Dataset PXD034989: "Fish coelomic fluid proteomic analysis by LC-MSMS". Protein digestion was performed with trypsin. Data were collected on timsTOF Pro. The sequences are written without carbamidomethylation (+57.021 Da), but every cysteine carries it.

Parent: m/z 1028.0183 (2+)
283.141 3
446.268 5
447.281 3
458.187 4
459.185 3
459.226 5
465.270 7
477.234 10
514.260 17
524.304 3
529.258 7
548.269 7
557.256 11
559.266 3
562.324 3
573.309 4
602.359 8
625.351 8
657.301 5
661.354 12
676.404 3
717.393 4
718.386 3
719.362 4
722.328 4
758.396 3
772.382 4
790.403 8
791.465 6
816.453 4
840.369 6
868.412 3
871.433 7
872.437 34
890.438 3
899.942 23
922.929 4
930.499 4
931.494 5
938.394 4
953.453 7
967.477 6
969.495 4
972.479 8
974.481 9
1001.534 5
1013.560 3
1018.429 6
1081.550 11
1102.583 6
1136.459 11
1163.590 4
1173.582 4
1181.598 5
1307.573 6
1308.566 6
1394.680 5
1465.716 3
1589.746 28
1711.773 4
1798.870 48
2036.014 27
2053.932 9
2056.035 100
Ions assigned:
  446.27 y4
  602.36 y6
  717.39 y7
  816.45 y8
  930.50 y9
  1001.53 y10
  1102.58 y11
  1394.68 y13
  1465.72 y14
  477.23 b4
  661.35 b6
  790.40 b7
  953.45 b8
  459.23 b4-18
  772.38 b7-18
Matches:
#1 ISFELAEYTANVDGVGTLR 0.99
PTMs: none
Molecular formula: C91H143N23O31
Monoisotopic mass: 2054.0320 Da
Error: -4.9 ppm
Explained intensity: 15%
Cleavages seen: 11 of 18
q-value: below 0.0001
Measured neutral mass: 2054.022 Da